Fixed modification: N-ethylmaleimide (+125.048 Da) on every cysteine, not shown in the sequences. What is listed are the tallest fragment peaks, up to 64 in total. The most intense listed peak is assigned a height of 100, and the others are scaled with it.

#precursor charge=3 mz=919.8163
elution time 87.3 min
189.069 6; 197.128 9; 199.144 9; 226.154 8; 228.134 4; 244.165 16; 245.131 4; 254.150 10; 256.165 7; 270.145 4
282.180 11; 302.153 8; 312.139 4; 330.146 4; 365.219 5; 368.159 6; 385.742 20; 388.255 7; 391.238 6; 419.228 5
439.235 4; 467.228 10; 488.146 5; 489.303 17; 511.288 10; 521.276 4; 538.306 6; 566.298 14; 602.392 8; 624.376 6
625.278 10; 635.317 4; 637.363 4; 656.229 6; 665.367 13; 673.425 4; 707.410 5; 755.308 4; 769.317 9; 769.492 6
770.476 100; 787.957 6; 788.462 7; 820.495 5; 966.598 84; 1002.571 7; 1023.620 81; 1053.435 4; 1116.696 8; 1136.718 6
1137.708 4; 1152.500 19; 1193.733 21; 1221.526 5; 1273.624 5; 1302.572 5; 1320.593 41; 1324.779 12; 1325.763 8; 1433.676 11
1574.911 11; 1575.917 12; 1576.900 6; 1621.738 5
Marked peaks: 388.255 y4+, 489.303 y5+, 602.392 y6+, 673.425 y7+, 770.476 y8+, 385.742 y8++, 966.598 y10+, 1023.620 y11+, 1193.733 y13+, 199.144 b2+, 256.165 b3+, 419.228 b4+, 566.298 b5+, 665.367 b6+, 1152.500 b10+, 1320.593 b12+, 1433.676 b13+, 1621.738 b15+, 1302.572 b12-H2O+, 538.306 a5+, 189.069 internal MG, 197.128 internal PV, 228.134 internal GIG, 245.131 internal IM, 254.150 internal GPV, 282.180 internal PAI, 302.153 internal IMG, 365.219 internal PVPA, 368.159 internal GYF, 467.228 internal VGYF, 488.146 internal SGCD, 511.288 internal PAITGA
What it could be: {"VVGYFVSGCDPAIMGIGPVPAITGALK": "99%"}
Mods: only the fixed ones
Chemical formula: C127H201N29O35S2
Theoretical neutral mass: 2756.4281 Da
Explained intensity: 73%
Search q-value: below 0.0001
Protein match: 3-ketoacyl-CoA thiolase, mitochondrial (Acaa2, P13437)
Observed mass: 2756.427 Da
Residues whose order the peaks leave open: S7-D10, P11-A12, P18-V19, G24-K27

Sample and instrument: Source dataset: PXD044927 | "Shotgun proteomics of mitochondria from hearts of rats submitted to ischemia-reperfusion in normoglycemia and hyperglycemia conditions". Sample species: Rattus norvegicus. Sample details: material: cardiac mitochondria; treatment: ex vivo ischemia-reperfusion; medium: hyperglycemic Krebs-Henseleit buffer. Enzymatic digestion was performed using trypsin. The spectra were recorded on Q Exactive HF.